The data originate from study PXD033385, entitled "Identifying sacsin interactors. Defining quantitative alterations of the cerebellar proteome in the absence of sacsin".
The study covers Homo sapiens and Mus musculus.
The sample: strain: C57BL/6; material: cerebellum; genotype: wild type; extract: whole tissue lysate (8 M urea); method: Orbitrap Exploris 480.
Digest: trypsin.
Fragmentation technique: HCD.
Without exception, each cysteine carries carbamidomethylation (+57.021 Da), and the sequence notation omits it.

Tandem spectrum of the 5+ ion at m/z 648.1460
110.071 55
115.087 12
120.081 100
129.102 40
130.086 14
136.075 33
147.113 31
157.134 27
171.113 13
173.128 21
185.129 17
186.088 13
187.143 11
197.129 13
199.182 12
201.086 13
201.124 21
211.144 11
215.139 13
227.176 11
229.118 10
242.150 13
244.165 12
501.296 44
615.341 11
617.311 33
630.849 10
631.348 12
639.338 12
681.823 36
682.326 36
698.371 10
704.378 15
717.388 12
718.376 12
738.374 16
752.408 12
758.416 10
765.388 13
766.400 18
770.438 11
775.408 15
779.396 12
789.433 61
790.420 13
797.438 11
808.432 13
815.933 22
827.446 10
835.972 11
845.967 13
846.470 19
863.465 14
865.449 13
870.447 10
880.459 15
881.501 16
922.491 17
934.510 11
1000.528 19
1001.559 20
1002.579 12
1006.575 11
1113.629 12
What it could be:
1) FKEPHAAFYAAEIAIGLFFLHNQGIIYR [90%]
Modified residues: none
Elemental formula: C157H226N38O37
Theoretical neutral mass: 3235.6971 Da
Share of listed intensity explained: 45%
Measured neutral mass: 3235.694 Da
Order taken from the database: F1-H5, A6-A11, G16-L17, N22-R28
Peak assignments: 110.071 [H immonium]; 120.081 [F immonium]; 136.075 [Y immonium]; 242.150 [int AIG]; 617.311 [b11 2+]; 630.849 [y10 2+]; 631.348 [y10 2+ 13C]; 639.338 [b5]; 681.823 [b12 2+]; 682.326 [b12 2+ 13C]; 704.378 [y11 2+]; 738.374 [b13 2+]; 752.408 [y12-NH3 2+]; 765.388 [b14-NH3 2+]; 789.433 [y13 2+]; 845.967 [y14 2+]; 846.470 [y14 2+ 13C]; 863.465 [y7]; 881.501 [y15 2+]; 1000.528 [y8]; 1113.629 [y9]